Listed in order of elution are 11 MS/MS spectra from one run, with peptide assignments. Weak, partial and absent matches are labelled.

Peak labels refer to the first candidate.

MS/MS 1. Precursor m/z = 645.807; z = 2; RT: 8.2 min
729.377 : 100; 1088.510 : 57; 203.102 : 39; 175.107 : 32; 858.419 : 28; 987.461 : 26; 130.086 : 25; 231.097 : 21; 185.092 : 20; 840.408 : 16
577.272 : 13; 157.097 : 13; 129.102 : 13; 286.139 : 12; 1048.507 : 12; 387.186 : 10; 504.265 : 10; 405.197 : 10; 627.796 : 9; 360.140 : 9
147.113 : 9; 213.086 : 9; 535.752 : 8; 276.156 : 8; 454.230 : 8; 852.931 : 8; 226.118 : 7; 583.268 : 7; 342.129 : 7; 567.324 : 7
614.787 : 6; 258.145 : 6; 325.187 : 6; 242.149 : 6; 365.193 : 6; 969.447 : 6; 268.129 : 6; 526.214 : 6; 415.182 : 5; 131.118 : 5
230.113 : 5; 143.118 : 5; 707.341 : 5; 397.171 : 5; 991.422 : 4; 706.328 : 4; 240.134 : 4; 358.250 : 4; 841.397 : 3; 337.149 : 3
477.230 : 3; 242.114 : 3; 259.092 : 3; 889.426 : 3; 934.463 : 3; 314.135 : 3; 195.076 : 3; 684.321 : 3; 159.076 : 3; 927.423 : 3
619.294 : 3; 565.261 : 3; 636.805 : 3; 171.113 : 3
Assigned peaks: 729.377 (y6) | 1088.510 (y9) | 203.102 (b2) | 175.107 (a2) | 858.419 (y7) | 987.461 (y8) | 130.086 (y1-NH3) | 231.097 (internal TE) | 185.092 (b2-H2O) | 840.408 (y7-H2O) | 129.102 (y1-H2O) | 286.139 (b3-H2O) | 387.186 (y3-H2O) | 504.265 (y4) | 405.197 (y3) | 360.140 (internal TEE) | 147.113 (y1) | 213.086 (internal TE-H2O) | 535.752 (y9-H2O++) | 276.156 (y2) | 454.230 (internal EPQV) | 226.118 (internal PQ) | 583.268 (internal PQVEE) | 342.129 (internal TEE-H2O) | 258.145 (y2-H2O) | 325.187 (internal PQV) | 365.193 (y6++) | 969.447 (y8-H2O) | 415.182 (b4-H2O) | 841.397 (y7-NH3) | 259.092 (internal EE) | 636.805 (prec-H2O++)
Best match: TTTEEPQVEEK
Conf.: 0.99
Theoretical neutral mass: 1289.5987 Da

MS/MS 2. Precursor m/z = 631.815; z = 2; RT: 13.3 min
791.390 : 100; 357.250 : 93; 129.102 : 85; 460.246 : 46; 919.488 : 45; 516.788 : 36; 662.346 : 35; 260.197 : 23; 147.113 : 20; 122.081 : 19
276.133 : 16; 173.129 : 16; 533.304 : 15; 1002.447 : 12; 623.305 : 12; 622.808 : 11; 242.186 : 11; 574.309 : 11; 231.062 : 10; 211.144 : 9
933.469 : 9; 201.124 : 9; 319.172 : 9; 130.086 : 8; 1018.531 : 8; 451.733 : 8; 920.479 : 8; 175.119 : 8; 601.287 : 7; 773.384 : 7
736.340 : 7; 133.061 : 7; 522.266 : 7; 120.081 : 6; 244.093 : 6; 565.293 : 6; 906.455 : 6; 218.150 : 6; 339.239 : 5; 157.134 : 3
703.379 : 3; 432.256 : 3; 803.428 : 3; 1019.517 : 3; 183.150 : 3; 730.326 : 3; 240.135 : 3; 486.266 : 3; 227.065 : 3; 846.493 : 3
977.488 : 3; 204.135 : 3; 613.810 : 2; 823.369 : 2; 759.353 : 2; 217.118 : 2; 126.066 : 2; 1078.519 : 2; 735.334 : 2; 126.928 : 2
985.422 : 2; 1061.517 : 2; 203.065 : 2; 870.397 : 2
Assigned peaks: 791.390 (y7) | 460.246 (y8++) | 919.488 (y8) | 516.788 (y9++) | 662.346 (y6) | 533.304 (y5) | 623.305 (prec-NH3++) | 622.808 (prec-H2O++) | 242.186 (internal IK) | 574.309 (y10++) | 231.062 (b2) | 319.172 (y3) | 451.733 (y8-NH3++) | 175.119 (y1) | 601.287 (b5) | 773.384 (y7-H2O) | 565.293 (y10-H2O++) | 432.256 (y4) | 730.326 (b6) | 203.065 (a2)
Best match: DDIKEETIGSR
Conf.: 0.99
Theoretical neutral mass: 1261.6150 Da

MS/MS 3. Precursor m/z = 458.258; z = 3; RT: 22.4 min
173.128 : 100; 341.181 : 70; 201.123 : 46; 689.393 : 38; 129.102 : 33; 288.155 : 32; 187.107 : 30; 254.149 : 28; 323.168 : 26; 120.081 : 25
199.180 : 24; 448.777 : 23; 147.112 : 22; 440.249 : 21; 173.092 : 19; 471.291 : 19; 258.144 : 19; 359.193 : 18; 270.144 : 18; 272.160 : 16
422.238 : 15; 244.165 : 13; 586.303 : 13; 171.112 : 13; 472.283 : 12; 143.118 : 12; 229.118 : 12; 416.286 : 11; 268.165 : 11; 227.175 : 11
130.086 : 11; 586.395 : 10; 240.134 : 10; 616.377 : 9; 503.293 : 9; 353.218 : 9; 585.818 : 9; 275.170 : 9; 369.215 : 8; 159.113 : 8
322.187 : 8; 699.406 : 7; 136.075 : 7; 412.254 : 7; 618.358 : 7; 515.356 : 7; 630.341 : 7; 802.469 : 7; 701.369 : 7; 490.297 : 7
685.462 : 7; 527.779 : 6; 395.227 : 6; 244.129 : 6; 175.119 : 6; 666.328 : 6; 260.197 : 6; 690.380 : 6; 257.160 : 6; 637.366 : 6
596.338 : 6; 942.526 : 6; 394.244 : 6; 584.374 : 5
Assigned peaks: 173.128 (a2) | 201.123 (b2) | 129.102 (y1-H2O) | 147.112 (y1) | 471.291 (y4) | 258.144 (y2-NH3) | 130.086 (y1-NH3) | 585.818 (y10++) | 275.170 (y2) | 699.406 (y6) | 527.779 (y9-NH3++) | 257.160 (y2-H2O) | 942.526 (y8) | 584.374 (y5)
Best match: SLVEDKDLPVQK at M+2
Conf.: 0.70
Close rivals: SLVEDKDIPVQK at M+2, 0.25

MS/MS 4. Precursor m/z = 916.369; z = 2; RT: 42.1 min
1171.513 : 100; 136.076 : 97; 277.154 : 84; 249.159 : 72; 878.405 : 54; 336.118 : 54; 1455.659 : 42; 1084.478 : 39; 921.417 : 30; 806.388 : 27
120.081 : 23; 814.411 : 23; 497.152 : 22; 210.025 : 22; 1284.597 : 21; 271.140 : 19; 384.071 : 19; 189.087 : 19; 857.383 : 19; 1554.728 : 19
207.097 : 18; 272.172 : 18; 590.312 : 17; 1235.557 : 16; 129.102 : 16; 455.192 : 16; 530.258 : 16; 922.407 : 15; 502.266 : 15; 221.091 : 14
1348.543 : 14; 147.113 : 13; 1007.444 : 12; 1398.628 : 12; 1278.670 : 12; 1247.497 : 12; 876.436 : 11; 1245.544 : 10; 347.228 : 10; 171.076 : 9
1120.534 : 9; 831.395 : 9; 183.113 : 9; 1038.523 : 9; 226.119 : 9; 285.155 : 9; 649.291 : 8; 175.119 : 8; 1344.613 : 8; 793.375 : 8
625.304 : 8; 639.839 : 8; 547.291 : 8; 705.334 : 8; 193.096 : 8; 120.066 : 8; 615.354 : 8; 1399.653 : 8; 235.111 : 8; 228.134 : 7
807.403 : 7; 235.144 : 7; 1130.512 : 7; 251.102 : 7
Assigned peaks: 136.076 (imm. Y) | 336.118 (b3) | 120.081 (imm. F) | 189.087 (y2-H2O) | 207.097 (y2) | 455.192 (internal FGYS) | 221.091 (b2) | 1348.543 (y12) | 1247.497 (y11) | 831.395 (y7) | 193.096 (a2) | 120.066 (y1)
Best match: YGDFTDDDAKEFGYST at M+1
Conf.: 0.85
Theoretical neutral mass: 1829.7268 Da

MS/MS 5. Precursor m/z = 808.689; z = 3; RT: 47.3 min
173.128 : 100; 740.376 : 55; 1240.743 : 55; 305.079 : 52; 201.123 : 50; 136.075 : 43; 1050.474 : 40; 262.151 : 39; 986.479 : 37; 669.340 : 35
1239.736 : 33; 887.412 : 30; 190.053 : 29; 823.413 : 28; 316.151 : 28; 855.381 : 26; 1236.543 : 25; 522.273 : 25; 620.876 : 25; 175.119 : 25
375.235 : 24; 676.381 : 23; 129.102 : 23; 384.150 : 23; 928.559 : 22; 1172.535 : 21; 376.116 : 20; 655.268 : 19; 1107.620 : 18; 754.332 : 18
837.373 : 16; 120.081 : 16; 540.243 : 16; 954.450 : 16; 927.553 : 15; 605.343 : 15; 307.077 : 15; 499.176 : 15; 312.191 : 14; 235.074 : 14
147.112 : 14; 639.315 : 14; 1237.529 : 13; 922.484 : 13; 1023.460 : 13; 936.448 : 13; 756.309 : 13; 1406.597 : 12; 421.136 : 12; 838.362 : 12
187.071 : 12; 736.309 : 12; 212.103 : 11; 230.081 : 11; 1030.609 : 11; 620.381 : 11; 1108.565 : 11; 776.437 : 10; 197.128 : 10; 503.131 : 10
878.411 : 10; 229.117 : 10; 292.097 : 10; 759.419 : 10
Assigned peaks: 173.128 (a2) | 201.123 (b2) | 136.075 (imm. Y) | 1050.474 (y8) | 262.151 (y2) | 887.412 (y7) | 316.151 (b3) | 855.381 (b9) | 1236.543 (y10) | 175.119 (y1) | 375.235 (y3) | 384.150 (internal DPNG) | 837.373 (b9-H2O) | 120.081 (imm. F) | 540.243 (internal PNGDGV) | 954.450 (b10) | 936.448 (b10-H2O) | 756.309 (b8) | 1406.597 (y12-CH4SO) | 421.136 (internal SM(ox)GE) | 838.362 (b9-NH3) | 292.097 (internal SM(ox)G)
Best match: TVDPNGDGVVSM(ox)GEYM(diox)AFMISR
Conf.: 0.30
Close rivals: TVDPNGDGVVSMGEYM(diox)AFM(ox)ISR, 0.30; TVDPNGDGVVSM(ox)GEYMAFM(diox)ISR, 0.30
Protein: Spectrin alpha chain, non-erythrocytic 1 (Sptan1, A0A2B4S4N9)

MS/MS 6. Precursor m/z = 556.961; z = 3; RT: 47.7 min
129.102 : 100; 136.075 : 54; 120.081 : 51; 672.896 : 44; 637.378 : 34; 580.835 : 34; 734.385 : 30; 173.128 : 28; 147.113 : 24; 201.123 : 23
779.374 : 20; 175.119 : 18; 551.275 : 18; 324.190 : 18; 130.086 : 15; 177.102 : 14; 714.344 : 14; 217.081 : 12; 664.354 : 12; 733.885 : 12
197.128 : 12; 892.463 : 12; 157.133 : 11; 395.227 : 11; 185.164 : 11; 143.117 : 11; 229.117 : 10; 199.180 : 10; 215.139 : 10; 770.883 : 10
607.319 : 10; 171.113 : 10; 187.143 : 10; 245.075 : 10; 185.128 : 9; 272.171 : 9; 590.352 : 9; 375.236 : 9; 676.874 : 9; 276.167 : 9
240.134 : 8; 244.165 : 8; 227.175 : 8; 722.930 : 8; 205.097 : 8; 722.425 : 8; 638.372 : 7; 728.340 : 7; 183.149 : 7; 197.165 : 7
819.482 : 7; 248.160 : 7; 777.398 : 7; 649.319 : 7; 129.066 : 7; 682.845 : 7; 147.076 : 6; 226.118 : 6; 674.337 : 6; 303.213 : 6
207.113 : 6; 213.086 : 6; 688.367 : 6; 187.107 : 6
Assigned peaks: 129.102 (y1-H2O) | 136.075 (imm. Y) | 147.113 (y1) | 779.374 (y7) | 551.275 (y5) | 130.086 (y1-NH3) | 714.344 (y12++) | 664.354 (y6) | 892.463 (y8) | 770.883 (y13++) | 649.319 (b5)
Best match: KIDYEKIDISSSE(me)K
Conf.: 0.85
Theoretical neutral mass: 1667.8618 Da

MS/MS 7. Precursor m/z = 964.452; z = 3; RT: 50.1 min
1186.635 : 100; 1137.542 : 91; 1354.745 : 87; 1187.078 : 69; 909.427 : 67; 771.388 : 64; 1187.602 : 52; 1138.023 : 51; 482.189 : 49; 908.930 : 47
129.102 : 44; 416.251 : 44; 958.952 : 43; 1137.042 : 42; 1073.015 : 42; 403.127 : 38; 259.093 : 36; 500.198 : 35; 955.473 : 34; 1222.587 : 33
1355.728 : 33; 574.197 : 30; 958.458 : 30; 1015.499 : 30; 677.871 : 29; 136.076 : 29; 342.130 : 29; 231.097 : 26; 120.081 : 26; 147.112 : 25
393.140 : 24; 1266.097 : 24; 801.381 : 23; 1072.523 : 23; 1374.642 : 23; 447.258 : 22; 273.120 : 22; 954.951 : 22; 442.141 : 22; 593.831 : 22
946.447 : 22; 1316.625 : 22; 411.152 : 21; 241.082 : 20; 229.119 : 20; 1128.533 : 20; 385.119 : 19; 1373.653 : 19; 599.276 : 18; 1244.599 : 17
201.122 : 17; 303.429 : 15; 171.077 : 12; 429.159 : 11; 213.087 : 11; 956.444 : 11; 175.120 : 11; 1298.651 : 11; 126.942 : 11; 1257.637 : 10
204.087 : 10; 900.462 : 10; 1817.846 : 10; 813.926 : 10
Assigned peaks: 1137.542 (y20++) | 1187.078 (y21++) | 909.427 (y16++) | 771.388 (y7) | 129.102 (y1-H2O) | 416.251 (y4) | 958.952 (y17++) | 1073.015 (y19++) | 259.093 (b2) | 500.198 (b5-H2O) | 1222.587 (y22++) | 1015.499 (y18++) | 342.130 (b3-H2O) | 231.097 (a2) | 147.112 (y1) | 1266.097 (y23++) | 801.381 (y14++) | 1316.625 (y24++) | 241.082 (b2-H2O) | 229.119 (internal VE) | 1128.533 (y20-H2O++) | 1373.653 (y12) | 599.276 (b6-H2O) | 1244.599 (y11) | 201.122 (internal VE-CO) | 429.159 (b4-H2O) | 1817.846 (y16)
Best match: EETSAVEDLVSEQ(deam)VESEEKPEEPATK at M+1
Conf.: 0.90
Theoretical neutral mass: 2889.3139 Da

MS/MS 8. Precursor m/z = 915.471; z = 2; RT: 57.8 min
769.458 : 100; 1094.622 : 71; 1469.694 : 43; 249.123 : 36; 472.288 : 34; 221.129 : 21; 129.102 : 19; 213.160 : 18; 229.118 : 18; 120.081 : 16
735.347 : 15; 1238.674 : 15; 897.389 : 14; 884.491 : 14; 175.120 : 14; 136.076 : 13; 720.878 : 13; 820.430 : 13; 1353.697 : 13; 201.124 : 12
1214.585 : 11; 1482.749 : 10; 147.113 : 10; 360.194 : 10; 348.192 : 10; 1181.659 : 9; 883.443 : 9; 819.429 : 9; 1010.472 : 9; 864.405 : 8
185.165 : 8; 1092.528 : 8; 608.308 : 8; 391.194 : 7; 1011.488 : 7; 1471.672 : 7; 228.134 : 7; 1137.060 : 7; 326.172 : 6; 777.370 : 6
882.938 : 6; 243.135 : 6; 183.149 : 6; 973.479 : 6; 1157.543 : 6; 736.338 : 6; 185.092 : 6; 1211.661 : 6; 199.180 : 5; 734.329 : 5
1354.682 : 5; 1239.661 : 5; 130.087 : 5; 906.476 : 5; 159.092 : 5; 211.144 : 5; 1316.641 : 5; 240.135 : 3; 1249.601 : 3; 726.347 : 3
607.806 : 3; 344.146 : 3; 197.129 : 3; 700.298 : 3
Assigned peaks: 769.458 (y7) | 1094.622 (y10) | 249.123 (b2) | 472.288 (y4) | 221.129 (a2) | 229.118 (internal VE) | 120.081 (imm. F) | 1238.674 (y12) | 884.491 (y8) | 175.120 (y1) | 1353.697 (y13) | 201.124 (internal SL) | 1482.749 (y14) | 348.192 (b3) | 1181.659 (y11) | 326.172 (internal PID) | 183.149 (internal PI-CO) | 185.092 (internal SP) | 211.144 (internal PI) | 344.146 (internal VED)
Best match: TFVEDGSPIDPSLP(ox)LAR
Conf.: 0.70

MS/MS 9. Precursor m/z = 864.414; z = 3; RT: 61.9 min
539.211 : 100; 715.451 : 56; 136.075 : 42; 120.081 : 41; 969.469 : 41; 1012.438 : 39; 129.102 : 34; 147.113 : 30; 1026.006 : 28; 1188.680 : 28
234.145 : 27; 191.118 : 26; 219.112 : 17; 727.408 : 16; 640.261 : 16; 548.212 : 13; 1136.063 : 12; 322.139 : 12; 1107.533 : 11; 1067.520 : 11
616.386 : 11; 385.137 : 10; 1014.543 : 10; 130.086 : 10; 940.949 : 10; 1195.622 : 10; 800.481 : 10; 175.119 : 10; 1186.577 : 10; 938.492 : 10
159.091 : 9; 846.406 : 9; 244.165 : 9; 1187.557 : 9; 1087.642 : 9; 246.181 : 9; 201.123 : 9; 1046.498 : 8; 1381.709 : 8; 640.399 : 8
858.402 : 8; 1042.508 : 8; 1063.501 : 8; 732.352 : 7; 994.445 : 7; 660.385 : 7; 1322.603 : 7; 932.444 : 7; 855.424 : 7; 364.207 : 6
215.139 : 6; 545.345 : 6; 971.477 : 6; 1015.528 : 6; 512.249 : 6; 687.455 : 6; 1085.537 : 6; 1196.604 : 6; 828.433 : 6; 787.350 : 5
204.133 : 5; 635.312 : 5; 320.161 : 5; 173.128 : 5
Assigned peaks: 136.075 (imm. Y) | 120.081 (imm. F) | 969.469 (y17++) | 129.102 (y1-H2O) | 147.113 (y1) | 1026.006 (y18++) | 191.118 (a2) | 219.112 (b2) | 1136.063 (y20++) | 322.139 (internal TGY) | 1107.533 (y19++) | 1067.520 (y9) | 130.086 (y1-NH3) | 940.949 (y16++) | 1195.622 (y10) | 1186.577 (y21++) | 938.492 (y8) | 159.091 (imm. W) | 846.406 (y14-H2O++) | 246.181 (y2) | 1381.709 (y11) | 858.402 (prec-NH3+++) | 660.385 (y6) | 932.444 (y16-NH3++) | 855.424 (y14++) | 635.312 (b6-H2O) | 320.161 (b3)
Best match: AFTGYLGGNQEAWKEYDATELVK at M+1
Conf.: 0.90
Theoretical neutral mass: 2589.2387 Da | Protein: S-formylglutathione hydrolase (ESD, A0A2B4S9J3)

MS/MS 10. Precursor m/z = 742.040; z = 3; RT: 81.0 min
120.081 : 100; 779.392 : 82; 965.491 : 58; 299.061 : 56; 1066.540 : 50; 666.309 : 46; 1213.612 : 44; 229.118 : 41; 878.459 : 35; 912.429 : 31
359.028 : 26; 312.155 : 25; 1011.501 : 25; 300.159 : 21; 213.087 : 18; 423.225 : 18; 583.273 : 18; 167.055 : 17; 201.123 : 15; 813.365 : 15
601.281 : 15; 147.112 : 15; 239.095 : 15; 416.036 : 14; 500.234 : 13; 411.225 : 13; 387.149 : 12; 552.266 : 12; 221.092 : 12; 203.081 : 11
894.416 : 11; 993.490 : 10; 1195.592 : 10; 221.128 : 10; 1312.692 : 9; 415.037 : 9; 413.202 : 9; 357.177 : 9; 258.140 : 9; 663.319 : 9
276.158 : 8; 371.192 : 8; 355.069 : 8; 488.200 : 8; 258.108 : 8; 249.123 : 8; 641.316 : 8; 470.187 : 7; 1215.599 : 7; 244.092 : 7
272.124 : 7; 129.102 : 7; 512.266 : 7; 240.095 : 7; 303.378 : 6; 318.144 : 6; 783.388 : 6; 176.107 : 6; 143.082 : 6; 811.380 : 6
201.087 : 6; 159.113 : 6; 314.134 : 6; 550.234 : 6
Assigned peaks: 120.081 (imm. F) | 779.392 (y6) | 965.491 (y8) | 1066.540 (y9) | 666.309 (y5) | 1213.612 (y10) | 229.118 (b2) | 878.459 (y7) | 912.429 (b9) | 312.155 (internal PDV) | 1011.501 (b10) | 300.159 (b3) | 213.087 (internal PD) | 423.225 (y3) | 583.273 (b6-H2O) | 201.123 (a2) | 813.365 (b8) | 601.281 (b6) | 147.112 (y1) | 500.234 (b5) | 411.225 (internal PDVV) | 387.149 (internal DAAE) | 552.266 (y4) | 894.416 (b9-H2O) | 993.490 (b10-H2O) | 1195.592 (y10-H2O) | 221.128 (internal FT-CO) | 413.202 (internal TPDV) | 357.177 (internal LNE) | 276.158 (y2) | 371.192 (b4) | 258.108 (internal DAA) | 249.123 (internal FT) | 244.092 (internal NE) | 272.124 (internal AAE) | 129.102 (y1-H2O) | 143.082 (internal AA) | 201.087 (internal AE) | 314.134 (internal TPD)
Best match: IDAAETPDVVFTSVLNEFEK
Conf.: 0.75

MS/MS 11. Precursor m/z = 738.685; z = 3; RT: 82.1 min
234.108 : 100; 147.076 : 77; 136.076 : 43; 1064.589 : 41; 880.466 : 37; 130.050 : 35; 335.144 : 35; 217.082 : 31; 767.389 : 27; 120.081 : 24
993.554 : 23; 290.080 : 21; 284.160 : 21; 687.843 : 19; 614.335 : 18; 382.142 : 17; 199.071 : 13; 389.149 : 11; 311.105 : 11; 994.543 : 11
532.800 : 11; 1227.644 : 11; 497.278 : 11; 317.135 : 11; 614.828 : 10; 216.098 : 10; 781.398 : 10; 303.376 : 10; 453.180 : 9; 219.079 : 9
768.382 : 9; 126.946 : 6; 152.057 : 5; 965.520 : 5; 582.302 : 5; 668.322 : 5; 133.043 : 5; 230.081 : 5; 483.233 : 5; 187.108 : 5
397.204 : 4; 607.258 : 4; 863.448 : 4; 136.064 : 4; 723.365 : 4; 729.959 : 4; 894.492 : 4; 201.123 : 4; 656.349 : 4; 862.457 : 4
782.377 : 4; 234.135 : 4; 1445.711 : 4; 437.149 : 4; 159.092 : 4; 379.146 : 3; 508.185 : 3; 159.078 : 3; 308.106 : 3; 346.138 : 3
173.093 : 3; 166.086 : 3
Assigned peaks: 234.108 (y2) | 147.076 (y1) | 136.076 (imm. Y) | 1064.589 (b11) | 880.466 (b9) | 130.050 (y1-NH3) | 217.082 (y2-NH3) | 767.389 (b8) | 120.081 (imm. F) | 993.554 (b10) | 290.080 (internal C(cam)E) | 382.142 (internal AYM(ox)) | 389.149 (internal C(cam)EV) | 311.105 (internal YM(ox)) | 1227.644 (b12) | 216.098 (y2-H2O) | 453.180 (internal AYM(ox)A) | 219.079 (internal M(ox)A) | 582.302 (b6) | 133.043 (imm. C(cam)) | 483.233 (internal PAAGW) | 187.108 (internal VS) | 863.448 (b9-NH3) | 862.457 (b9-H2O) | 1445.711 (b14) | 437.149 (internal FC(cam)E) | 159.092 (imm. W) | 379.146 (internal AFC(cam)) | 508.185 (internal AFC(cam)E) | 308.106 (internal FC(cam))
Best match: VPAAGWGQILAYM(ox)AFC(cam)EVSQ
Conf.: 0.90
Theoretical neutral mass: 2213.0285 Da

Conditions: Digestion was done with trypsin. The fragmentation method was HCD.